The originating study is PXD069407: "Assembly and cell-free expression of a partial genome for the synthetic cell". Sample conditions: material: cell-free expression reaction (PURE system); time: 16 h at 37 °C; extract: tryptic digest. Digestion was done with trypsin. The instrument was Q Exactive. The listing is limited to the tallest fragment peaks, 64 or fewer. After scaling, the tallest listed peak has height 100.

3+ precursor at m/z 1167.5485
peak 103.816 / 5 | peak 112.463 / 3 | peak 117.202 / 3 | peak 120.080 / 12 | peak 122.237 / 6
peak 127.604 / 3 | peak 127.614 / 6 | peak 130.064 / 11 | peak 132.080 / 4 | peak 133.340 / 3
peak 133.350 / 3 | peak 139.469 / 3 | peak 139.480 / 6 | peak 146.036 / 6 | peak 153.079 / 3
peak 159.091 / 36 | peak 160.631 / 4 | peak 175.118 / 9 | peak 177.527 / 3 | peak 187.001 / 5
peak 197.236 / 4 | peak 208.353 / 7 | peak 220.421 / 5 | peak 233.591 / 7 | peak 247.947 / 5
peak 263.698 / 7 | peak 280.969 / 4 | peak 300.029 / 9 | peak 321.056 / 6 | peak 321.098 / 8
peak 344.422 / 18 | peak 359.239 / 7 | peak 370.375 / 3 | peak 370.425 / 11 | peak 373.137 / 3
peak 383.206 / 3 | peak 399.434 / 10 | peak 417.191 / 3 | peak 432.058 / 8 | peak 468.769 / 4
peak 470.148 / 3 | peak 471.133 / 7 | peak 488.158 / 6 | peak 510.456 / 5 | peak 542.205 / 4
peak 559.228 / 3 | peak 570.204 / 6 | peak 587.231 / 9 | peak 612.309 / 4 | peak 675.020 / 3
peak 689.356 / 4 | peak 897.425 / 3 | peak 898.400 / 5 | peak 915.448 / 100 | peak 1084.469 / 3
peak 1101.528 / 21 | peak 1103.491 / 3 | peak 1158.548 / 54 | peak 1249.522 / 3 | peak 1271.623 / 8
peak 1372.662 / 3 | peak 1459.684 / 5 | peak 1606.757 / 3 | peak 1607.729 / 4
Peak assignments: 175.118 y1 +R | 359.239 y3 +AL | 689.356 y6 +NTD | 915.448 y8 +PE | 1101.528 y9 +W | 1158.548 y10 +G | 1271.623 y11 +L | 1372.662 y12 +T | 1459.684 y13 +S | 1606.757 y14 +F | 373.137 b3 +QDE | 488.158 b4 +D | 587.231 b5 +V | 1249.522 b10 | 1607.729 b14 | 897.425 y8-H2O | 470.148 b4-H2O | 471.133 b4-NH3 | 570.204 b5-NH3 | 1084.469 b9-H2O | 120.080 Imm-F | 159.091 Imm-W
Best candidate: QDEDVLDTWFSSALWTFSTLGWPENTDALR, 0.90
Molecular formula: C159H226N38O52
Backbone bonds with an ion: 15 of 29
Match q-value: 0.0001
Source protein: Valine--tRNA ligase (valS, Q8XCB3)
Protein positions: 468-497
Precursor neutral mass: 3499.624 Da